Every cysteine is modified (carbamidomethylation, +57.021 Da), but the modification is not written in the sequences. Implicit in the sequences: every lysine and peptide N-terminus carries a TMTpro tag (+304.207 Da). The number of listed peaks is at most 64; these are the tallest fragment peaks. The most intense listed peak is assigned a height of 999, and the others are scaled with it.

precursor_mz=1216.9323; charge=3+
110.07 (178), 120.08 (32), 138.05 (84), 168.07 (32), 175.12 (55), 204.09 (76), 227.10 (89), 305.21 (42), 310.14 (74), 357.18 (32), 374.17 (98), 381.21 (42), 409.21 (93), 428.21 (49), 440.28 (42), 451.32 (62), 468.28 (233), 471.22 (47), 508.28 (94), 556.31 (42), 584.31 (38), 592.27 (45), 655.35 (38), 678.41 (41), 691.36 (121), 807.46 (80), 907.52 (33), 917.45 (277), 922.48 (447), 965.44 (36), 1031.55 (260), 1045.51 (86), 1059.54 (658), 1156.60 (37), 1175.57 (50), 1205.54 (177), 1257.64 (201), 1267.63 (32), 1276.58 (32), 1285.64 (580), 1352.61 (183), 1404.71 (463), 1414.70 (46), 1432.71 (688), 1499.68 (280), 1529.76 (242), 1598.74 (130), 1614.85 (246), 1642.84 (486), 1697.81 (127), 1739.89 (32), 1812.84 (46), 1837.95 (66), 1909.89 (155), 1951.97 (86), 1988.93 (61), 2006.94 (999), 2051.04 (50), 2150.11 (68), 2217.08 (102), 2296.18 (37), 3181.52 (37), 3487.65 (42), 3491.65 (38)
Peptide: YPLEDHPEFPLPPDVVFFCQPEGCLSVR
Match confidence: 0.99
Modified residues: only the fixed ones
Molecular formula: C162[13C]7H247N37[15N]2O47S2
Calculated monoisotopic mass: 3647.7754 Da
Error: -0.1 ppm
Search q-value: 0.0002
From protein: MAP kinase-activating death domain protein (Madd, O08873)
Position in protein: 37-64
Observed mass: 3647.775 Da
Marked peaks:
y1	175.12
y6	691.36
y8	917.45
y9	1045.51
y10	1205.54
y11	1352.61
y12	1499.68
y13	1598.74
y14	1697.81
y15	1812.84
y16	1909.89
y17	2006.94
y19	2217.08
y27	3181.52
b1	468.28
b3	678.41
b4	807.46
b5	922.48
b6	1059.54
b7	1156.60
b8	1285.64
b9	1432.71
b10	1529.76
b11	1642.84
b12	1739.89
b14	1951.97
b15	2051.04
b16	2150.11
y17-H2O	1988.93
b8-H2O	1267.63
b9-H2O	1414.70
a1	440.28
a6	1031.55
a8	1257.64
a9	1404.71
a11	1614.85
int. PE	227.10
int. PPD	310.14
int. PEF	374.17
int. PPDV	409.21
int. PEFP	471.22
int. PPDVV	508.28
int. PEFPL	584.31
int. PLEDH	592.27
int. PPDVVF	655.35
imm H	110.07
imm F	120.08
cleaved tag	305.21

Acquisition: The specimen is from Rattus norvegicus. Conditions of this sample: material: hippocampus; time: aged (70 weeks old at start); tmt mix: ethanol gavage and water gavage rats; fraction: 24. Digestion was done with trypsin. Spectra from Q Exactive HF.